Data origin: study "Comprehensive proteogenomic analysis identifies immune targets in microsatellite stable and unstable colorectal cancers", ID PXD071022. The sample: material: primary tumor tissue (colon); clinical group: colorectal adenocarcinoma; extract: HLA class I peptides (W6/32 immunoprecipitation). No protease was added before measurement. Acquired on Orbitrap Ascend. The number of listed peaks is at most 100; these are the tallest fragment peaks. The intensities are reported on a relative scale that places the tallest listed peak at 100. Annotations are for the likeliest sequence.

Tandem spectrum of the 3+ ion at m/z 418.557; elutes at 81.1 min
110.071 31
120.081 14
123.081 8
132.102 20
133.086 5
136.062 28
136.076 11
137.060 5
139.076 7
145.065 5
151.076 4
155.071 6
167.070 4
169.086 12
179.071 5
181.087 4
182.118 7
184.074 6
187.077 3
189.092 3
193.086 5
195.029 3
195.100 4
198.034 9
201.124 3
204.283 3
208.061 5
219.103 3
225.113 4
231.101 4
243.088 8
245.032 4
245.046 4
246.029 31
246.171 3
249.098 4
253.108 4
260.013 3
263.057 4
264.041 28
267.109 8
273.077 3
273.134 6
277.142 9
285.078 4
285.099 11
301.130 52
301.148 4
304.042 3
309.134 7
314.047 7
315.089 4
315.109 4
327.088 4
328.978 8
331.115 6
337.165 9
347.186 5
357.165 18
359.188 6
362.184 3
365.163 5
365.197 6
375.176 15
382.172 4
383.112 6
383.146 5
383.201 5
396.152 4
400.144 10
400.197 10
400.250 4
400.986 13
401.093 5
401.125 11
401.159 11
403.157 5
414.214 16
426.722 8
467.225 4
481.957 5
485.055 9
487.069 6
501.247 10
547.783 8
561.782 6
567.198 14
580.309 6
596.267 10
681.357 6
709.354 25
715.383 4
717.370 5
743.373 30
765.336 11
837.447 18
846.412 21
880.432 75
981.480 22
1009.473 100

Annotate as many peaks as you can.
y1 +L	132.10
b2 +YH	301.13
b3 +I	414.21
b4 +S	501.25
b6 +LE	743.37
b7 +H	880.43
b8 +E	1009.47
b9++ +I	561.78
a2	273.13
a8	981.48
EHE internal	396.15
SLEH internal	467.23
immonium H	110.07
immonium Y	136.08

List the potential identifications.
YHISLEHEIL
Confidence in the match: confident, 99%
Alternatives: none in contention

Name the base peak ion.
m/z 1009.473: b8, the first 8 residues (YHISLEHE), charge 1+.

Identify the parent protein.
DNA-directed RNA polymerase II subunit RPB7 (POLR2G, P62487), residues 3 to 12.

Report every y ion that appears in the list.
y1.